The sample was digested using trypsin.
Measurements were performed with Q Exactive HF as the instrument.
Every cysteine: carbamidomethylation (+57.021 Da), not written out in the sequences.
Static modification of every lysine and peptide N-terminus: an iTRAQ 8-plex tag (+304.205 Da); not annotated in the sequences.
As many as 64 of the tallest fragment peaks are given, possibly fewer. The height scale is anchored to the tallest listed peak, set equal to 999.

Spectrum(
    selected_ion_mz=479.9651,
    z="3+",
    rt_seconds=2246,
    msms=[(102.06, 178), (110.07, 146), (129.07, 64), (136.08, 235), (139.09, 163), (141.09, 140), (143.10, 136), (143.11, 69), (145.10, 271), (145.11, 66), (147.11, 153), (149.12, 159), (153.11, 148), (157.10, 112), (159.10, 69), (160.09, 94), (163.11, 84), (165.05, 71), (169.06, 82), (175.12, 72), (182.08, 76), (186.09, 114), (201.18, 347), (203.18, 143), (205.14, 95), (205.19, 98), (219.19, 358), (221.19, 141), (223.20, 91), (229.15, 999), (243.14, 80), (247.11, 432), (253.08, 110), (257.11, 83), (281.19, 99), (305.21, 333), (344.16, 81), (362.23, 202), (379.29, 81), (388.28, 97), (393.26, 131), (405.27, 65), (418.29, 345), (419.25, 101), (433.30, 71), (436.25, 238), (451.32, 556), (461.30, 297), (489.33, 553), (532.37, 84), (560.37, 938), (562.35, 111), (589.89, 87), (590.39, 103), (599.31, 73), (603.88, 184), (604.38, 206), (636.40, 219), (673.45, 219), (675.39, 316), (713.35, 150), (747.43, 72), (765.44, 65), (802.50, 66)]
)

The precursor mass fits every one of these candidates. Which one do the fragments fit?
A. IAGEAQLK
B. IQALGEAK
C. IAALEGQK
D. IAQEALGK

Final answer: C, IAALEGQK. Match counts for b and y ions: 4 for A, 2 for B, 8 for C and 3 for D.

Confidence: 99%
Fragment annotation: b3 = 560.37 | y1 = 451.32 | b2 = 489.33 | b1 = 418.29 | whole tag = 305.21 | b4 = 673.45 | y3 = 636.40 | immonium E = 102.06 | y2-NH3 = 562.35 | a3 = 532.37 | y4-H2O = 747.43 | b5 = 802.50 | y4 = 765.44